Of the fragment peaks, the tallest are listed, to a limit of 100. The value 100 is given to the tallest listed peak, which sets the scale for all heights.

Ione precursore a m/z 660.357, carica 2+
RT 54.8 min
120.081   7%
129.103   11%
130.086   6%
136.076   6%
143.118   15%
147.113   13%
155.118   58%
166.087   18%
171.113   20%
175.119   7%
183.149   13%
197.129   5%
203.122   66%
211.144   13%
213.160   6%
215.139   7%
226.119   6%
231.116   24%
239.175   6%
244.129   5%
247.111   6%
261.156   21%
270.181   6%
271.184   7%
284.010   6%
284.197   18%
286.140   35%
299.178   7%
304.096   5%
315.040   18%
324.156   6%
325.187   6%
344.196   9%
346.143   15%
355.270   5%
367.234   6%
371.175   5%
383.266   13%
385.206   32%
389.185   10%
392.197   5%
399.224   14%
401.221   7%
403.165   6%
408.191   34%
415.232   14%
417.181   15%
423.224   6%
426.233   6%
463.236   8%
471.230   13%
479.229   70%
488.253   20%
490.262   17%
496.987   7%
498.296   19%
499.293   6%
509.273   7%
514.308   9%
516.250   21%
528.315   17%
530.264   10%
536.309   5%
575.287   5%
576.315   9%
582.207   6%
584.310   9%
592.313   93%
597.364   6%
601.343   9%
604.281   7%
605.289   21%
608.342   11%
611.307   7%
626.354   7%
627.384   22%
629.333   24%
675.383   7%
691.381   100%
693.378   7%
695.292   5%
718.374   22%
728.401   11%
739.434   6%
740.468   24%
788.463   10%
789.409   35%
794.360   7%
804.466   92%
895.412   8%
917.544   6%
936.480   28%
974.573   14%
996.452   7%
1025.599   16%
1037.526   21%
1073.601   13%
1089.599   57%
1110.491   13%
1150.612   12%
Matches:
* VMDGLLVIAM(ox)NK 99%
Theoretical neutral mass: 1318.6989 Da; Explained intensity: 59%; Cleavages seen: 10 of 11; Protein match: Exosome complex component RRP45 (EXOSC9, Q06265); Residues: 216-227; Order taken from the database: V1-M2
Labelled peaks:
691.381  y6
592.313  y5
804.466  y7
479.229  y4
203.122  a2
1089.599  y10
286.140  int DGL
408.191  y3
231.116  b2
629.333  b6
740.468  y7-CH4SO
627.384  y6-CH4SO
261.156  y2
516.250  b5
171.113  int GL
488.253  a5
284.197  int GLL
528.315  y5-CH4SO
1025.599  y10-CH4SO
346.143  b3
417.181  int MDGL
143.118  int GL-CO
415.232  y4-CH4SO
399.224  int DGLL
974.573  y9
383.266  int GLLV
147.113  y1
728.401  b7
129.103  y1-H2O
601.343  a6
344.196  y3-CH4SO
130.086  y1-NH3
917.544  y8
403.165  b4
213.160  int LV
575.287  y5-NH3
304.096  int MDG
244.129  y2-NH3

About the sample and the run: This one is from Homo sapiens. Protease used: trypsin. Dissociation method: HCD.